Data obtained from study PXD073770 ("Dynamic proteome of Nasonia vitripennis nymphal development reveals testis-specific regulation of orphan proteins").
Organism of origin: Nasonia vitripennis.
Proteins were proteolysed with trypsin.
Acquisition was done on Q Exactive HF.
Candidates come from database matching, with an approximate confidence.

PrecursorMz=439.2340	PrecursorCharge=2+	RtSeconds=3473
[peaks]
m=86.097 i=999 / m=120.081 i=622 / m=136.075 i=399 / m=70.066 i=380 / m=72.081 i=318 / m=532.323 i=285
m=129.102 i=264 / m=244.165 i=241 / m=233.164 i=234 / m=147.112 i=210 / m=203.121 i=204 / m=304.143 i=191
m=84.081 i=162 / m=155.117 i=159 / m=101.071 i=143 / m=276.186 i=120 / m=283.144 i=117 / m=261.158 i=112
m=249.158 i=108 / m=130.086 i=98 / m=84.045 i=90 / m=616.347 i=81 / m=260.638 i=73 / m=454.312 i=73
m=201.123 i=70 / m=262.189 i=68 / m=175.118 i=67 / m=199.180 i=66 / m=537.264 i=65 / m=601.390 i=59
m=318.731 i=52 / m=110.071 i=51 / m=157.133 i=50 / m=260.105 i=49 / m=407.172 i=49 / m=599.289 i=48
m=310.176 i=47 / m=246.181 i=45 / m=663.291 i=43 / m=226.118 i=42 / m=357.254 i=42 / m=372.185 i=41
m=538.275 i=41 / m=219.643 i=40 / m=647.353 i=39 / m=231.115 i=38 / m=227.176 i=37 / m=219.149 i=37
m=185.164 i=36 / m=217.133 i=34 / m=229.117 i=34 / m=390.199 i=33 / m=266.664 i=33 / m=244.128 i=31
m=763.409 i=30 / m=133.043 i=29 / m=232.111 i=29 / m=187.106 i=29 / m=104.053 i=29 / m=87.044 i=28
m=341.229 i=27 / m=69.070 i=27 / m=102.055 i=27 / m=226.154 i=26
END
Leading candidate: VMDPLFR
Reliability: 0.80
Other candidates: n/a
Precursor neutral mass: 876.453 Da
Fragment annotation: imm(P) 70.066; imm(V) 72.081; imm(L/I) 86.097; imm(M) 104.053; imm(F) 120.081; y1 175.118; a2 203.121; b2 231.115; int(LF-CO) 233.164; int(LF) 261.158; y4++ 266.664; y4 532.323; y5 647.353